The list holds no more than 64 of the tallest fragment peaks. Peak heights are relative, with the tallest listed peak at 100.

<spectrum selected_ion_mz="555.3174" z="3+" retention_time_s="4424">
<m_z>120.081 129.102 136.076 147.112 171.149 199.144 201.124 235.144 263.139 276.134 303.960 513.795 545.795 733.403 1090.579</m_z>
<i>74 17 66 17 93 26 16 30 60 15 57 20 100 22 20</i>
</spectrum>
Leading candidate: VVYVLPM(+15.99)LTIKEDK
Probability: 0.90
Other candidates: none close
PTMs: oxidation on M7
Molecular formula: C77H130N16O22S
Mass error: +2.2 ppm
Bond coverage: 4 of 13
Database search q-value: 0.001
From protein: Leucine--tRNA ligase, cytoplasmic (Lars1, Q8BMJ2)
Organism: Mus musculus
Interpreted peaks: y1-18 129.102 | Y immonium 136.076 | y1 147.112 | a2 171.149 | b2 199.144 | internal VY-28 235.144 | internal VY 263.139 | y9-64^2 513.795 | y9^2 545.795 | y6 733.403 | y9 1090.579

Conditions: The material is from Mus musculus. Experimental condition: strain: mHippoE-2; material: hippocampal cell line lysate; extract: RNA pulldown, streptavidin-agarose, biotin elution. Enzymatic digestion was performed using trypsin. The instrument used was Q Exactive HF.